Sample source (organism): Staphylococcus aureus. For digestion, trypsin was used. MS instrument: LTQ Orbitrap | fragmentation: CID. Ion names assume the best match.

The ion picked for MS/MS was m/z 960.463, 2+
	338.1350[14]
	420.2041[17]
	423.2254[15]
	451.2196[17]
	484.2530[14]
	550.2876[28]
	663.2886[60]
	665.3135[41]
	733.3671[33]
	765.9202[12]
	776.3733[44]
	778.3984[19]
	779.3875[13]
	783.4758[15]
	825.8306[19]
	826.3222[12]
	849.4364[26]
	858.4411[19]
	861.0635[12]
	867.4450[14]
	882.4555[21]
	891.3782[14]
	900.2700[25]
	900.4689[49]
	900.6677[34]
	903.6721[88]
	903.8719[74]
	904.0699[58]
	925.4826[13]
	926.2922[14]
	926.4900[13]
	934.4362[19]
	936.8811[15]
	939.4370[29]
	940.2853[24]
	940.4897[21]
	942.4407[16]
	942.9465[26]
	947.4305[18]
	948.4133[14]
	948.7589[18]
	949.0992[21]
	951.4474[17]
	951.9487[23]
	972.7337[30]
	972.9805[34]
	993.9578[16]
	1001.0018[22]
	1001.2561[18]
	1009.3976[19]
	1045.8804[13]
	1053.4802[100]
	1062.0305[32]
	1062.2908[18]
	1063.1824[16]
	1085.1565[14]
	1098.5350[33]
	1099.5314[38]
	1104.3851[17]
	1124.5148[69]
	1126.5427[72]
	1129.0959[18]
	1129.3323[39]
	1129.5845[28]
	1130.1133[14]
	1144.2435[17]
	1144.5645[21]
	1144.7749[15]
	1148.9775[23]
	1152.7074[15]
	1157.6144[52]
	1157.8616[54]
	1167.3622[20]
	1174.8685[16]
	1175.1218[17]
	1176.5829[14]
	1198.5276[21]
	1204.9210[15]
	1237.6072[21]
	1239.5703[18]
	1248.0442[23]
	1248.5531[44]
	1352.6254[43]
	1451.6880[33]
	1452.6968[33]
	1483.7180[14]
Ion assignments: y4 (420.2041), y6 (663.2886), y7 (776.3733), y8 (939.4370), y9 (1053.4802), y10 (1124.5148), y11 (1237.6072), y12 (1352.6254), y13 (1451.6880), b8 (867.4450), b10 (1144.5645), b3-H2O (338.1350), b4-H2O (451.2196), b5-H2O (550.2876), b6-H2O (665.3135), b7-H2O (778.3984), b8-H2O (849.4364), b10-H2O (1126.5427), b13-NH3 (1483.7180), p-H2O++ (951.4474), p-NH3++ (951.9487), y13 isotope (1452.6968)
Ranking: {"EPEIVDLANYINEMGGR": "99%"}
PTMs: none
Intensity explained: 33%
Bonds covered: 9 of 16
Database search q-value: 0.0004
Protein match: UDP-N-acetylglucosamine 1-carboxyvinyltransferase 1 (murA1, Q931H5)
Location: 192-208
Observed mass: 1918.911 Da
Residues whose order the peaks leave open: E1-I4, N12-E13, M14-R17